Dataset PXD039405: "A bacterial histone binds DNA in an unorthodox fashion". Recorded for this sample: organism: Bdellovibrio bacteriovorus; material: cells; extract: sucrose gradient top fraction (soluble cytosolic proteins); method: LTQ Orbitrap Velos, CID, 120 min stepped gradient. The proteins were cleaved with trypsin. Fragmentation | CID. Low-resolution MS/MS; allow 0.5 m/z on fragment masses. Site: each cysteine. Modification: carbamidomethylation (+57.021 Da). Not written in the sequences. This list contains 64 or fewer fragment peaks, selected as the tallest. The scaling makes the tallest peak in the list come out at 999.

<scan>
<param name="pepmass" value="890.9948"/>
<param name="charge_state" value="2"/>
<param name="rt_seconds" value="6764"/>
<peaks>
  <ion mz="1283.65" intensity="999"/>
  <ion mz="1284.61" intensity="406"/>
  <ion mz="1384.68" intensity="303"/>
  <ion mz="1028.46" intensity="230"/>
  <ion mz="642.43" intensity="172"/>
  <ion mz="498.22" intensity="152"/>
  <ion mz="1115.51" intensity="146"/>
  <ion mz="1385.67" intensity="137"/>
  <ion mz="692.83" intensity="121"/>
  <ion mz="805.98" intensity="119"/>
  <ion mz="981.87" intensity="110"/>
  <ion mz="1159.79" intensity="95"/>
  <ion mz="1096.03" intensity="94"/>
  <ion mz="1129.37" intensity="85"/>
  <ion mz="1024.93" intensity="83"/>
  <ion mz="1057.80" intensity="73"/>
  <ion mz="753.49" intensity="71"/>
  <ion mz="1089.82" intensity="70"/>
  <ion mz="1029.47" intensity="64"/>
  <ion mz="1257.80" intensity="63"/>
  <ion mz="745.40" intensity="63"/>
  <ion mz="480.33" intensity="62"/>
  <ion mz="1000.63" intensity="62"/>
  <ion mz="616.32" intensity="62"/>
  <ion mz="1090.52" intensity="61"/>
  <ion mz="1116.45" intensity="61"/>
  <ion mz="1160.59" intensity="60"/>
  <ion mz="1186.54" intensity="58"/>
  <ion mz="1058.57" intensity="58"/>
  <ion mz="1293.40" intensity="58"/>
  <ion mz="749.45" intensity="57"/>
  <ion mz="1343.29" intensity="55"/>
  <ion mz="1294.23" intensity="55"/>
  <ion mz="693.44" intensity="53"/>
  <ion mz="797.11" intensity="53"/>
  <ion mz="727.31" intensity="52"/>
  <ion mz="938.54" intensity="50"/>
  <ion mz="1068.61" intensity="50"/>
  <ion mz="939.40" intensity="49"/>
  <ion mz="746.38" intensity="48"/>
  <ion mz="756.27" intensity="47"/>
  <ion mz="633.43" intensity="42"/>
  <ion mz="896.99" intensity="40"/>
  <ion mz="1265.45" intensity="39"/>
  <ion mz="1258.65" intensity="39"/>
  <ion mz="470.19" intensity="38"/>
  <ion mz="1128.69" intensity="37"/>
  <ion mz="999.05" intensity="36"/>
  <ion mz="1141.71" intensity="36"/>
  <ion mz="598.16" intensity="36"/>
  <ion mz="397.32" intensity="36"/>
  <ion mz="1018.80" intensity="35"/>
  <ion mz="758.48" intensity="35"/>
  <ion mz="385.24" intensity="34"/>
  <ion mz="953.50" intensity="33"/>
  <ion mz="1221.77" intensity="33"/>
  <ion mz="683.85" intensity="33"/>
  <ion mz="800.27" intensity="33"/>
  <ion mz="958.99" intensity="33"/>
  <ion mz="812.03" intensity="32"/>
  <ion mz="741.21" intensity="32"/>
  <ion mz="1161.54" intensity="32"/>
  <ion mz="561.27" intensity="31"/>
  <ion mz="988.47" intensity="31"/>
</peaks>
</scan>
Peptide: AVLITPASPQELETGVR (confidence 99%)
PTMs: none
Theoretical neutral mass: 1779.9731 Da
Organism: Bdellovibrio bacteriovorus
Fragment ions: 561.27 [y5], 1028.46 [y9], 1115.51 [y10 +S], 1186.54 [y11 +A], 1283.65 [y12 +P], 642.43 [y12++], 1384.68 [y13 +T], 692.83 [y13++], 749.45 [y14++ +I], 805.98 [y15++ +L], 397.32 [b4], 498.22 [b5 +T], 753.49 [b8 +PAS], 480.33 [b5-H2O], 1090.52 [b11-NH3], 1029.47 [y9 iso1], 1116.45 [y10 iso1], 1284.61 [y12 iso1], 1385.67 [y13 iso1]